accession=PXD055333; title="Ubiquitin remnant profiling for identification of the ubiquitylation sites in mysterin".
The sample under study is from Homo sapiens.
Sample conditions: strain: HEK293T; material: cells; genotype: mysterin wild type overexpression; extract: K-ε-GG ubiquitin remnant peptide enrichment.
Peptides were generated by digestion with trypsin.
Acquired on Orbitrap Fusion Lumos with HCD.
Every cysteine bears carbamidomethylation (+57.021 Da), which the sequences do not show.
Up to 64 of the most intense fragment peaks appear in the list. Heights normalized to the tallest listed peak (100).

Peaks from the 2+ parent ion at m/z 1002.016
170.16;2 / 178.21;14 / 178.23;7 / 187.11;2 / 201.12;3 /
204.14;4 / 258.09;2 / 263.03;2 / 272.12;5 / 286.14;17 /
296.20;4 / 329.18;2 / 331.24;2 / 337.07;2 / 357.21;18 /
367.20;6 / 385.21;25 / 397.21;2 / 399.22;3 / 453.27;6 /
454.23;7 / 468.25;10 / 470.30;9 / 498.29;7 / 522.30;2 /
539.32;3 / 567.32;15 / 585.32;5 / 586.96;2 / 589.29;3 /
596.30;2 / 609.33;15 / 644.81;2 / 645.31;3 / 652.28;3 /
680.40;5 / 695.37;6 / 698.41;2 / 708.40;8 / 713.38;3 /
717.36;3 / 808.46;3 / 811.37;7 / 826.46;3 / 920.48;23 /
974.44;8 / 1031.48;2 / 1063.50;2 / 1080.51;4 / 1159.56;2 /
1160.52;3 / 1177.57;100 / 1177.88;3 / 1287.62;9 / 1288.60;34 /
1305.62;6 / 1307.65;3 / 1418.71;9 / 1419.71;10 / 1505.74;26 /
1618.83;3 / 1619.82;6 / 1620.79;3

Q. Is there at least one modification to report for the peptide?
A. Yes. What should be reported: a diglycine remnant of ubiquitin on K14.

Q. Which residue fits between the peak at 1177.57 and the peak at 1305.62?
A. The distance between the peaks is 128.05, which fits the residue mass of glutamine (Q), 128.06.

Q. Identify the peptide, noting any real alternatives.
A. LGDVISIQPCPDVK[GG]YGK [firm]

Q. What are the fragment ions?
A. y_9 1177.57 | y_10-NH3 1288.60 | y_12 1505.74 | b_4 385.21 | y_7 920.48 | a_4 357.21 | b_3 286.14 | y_4 609.33 | b_6-H2O 567.32 | y_11 M+1 1419.71 | a_5 470.30 | y_10-H2O 1287.62 | y_11 1418.71 | y_5 708.40 | b_5 498.29 | internal PCPDVK[GG] 811.37 | y_10 1305.62 | b_14-NH3 1619.82 | y_3 367.20 | b_7-H2O 680.40 | b_6 585.32 | internal GDV 272.12 | y_2 204.14 | y_8 1080.51 | y_13 1618.83 | y_9^2 589.29 | b_8-H2O 808.46 | b_8 826.46 | internal PDVK[GG]Y 717.36 | y_10-NH3^2 M+1 645.31 | internal IS 201.12 | internal SIQ 329.18 | b_7 698.41 | y_10-NH3^2 644.81 | y_9-H2O 1159.56 | y_2-NH3 187.11